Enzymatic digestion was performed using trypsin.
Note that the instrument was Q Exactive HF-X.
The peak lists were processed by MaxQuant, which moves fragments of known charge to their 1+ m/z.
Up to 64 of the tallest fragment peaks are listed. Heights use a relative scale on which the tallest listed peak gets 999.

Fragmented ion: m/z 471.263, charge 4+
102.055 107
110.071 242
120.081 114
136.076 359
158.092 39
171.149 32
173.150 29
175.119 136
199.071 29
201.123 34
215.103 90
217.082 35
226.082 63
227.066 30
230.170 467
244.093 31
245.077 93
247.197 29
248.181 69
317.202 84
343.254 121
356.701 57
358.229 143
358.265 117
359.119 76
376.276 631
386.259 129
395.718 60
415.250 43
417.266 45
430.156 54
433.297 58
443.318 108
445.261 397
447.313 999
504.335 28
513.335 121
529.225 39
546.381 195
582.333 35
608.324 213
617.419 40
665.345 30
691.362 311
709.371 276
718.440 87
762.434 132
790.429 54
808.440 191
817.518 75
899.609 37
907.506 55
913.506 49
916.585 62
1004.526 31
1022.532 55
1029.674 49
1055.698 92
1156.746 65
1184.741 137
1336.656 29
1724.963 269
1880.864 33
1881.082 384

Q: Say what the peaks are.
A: 102.055 -> imm. E | 136.076 -> imm. Y | 201.123 -> int(TV) | 215.103 -> int(VD) | 217.082 -> int(DE-CO) | 226.082 -> int(EN-H2O) | 227.066 -> int(DE-H2O) | 230.170 -> intact tag | 244.093 -> int(EN) | 245.077 -> int(DE) | 317.202 -> b1 | 358.265 -> y1-H2O | 359.119 -> int(DEN) | 376.276 -> y1 | 417.266 -> a2 | 430.156 -> int(DENA) | 445.261 -> b2 | 447.313 -> y2 | 546.381 -> y3 | 608.324 -> b3 | 617.419 -> y4 | 691.362 -> b4-H2O | 709.371 -> b4 | 790.429 -> b5-H2O | 808.440 -> b5 | 907.506 -> b6 | 1004.526 -> b7-H2O | 1022.532 -> b7 | 1336.656 -> b10

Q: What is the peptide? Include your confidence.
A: (tmt)-SQYTVVDENAVAK(tmt), probability 99%

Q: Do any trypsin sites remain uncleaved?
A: Zero.

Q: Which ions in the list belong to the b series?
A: b1, b2, b3, b4, b5, b6, b7 and b10.

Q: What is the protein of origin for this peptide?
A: Alcohol dehydrogenase 1A (ADH1A, P07327), residues 148 to 160 (not unique: other genes encoding it, 2).

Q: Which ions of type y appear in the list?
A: y1, y2, y3 and y4.